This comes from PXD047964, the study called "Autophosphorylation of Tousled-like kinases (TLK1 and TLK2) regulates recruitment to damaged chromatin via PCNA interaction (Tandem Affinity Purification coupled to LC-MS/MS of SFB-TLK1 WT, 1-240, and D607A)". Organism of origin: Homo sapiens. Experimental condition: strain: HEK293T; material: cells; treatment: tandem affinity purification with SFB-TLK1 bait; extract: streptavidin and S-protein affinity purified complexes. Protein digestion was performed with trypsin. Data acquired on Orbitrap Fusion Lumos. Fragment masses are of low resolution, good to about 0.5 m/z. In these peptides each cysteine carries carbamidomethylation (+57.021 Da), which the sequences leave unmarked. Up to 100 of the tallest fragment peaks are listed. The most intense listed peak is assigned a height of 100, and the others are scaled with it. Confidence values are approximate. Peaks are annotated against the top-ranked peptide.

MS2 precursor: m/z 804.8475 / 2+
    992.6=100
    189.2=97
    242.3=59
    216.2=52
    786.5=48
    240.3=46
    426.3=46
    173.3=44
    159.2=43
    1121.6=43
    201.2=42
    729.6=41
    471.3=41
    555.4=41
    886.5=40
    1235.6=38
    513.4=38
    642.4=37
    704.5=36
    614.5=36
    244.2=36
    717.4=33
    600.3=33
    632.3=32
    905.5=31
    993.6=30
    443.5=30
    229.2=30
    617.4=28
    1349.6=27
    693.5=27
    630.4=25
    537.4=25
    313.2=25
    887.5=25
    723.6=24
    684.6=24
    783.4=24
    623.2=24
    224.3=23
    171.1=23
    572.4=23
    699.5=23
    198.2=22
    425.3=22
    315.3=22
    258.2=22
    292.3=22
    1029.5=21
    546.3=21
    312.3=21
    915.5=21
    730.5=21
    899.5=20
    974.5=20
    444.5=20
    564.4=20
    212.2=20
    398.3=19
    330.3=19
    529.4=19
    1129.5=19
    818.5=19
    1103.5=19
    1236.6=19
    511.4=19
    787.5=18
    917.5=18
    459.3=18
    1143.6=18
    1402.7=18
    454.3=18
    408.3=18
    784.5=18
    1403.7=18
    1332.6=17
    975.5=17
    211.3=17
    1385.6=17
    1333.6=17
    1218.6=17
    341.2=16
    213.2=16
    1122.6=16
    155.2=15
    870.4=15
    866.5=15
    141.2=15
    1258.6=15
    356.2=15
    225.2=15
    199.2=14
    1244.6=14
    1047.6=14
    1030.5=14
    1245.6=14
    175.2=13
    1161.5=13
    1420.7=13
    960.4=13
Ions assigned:
mz,ion
141.2,b2-H2O+
159.2,b2+
171.1,y2-H2O+
189.2,y2+
242.3,b3-H2O+
258.2,y3-H2O+
356.2,b4-H2O+
471.3,b5-NH3+
600.3,b6-NH3+
617.4,b6+
704.5,y7+
818.5,y8+
905.5,y9+
992.6,y10+
993.6,y10+ iso1
1103.5,y11-H2O+
1121.6,y11+
1122.6,y11+ iso1
1129.5,b11+
1218.6,y12-NH3+
1235.6,y12+
1236.6,y12+ iso1
1258.6,b12-H2O+
1332.6,y13-NH3+
1349.6,y13+
1402.7,b14-H2O+
1420.7,b14+
Peptide candidates:
1) ASTNNESSNHSFGSLG	99%
Formula: C64H97N21O28
Calculated mass: 1607.6812 Da
Precursor error: -0.5 ppm
Matched intensity: 33%
Backbone bonds with an ion: 10 of 15
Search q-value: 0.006
From protein: Serine/threonine-protein kinase tousled-like 1 (TLK1, Q9UKI8)
Taxon: Homo sapiens
Precursor neutral mass: 1607.680 Da
Cleavage: one end was not made by the enzyme
Order taken from the database: A1-S2, H10-S11, F12-S14, L15-G16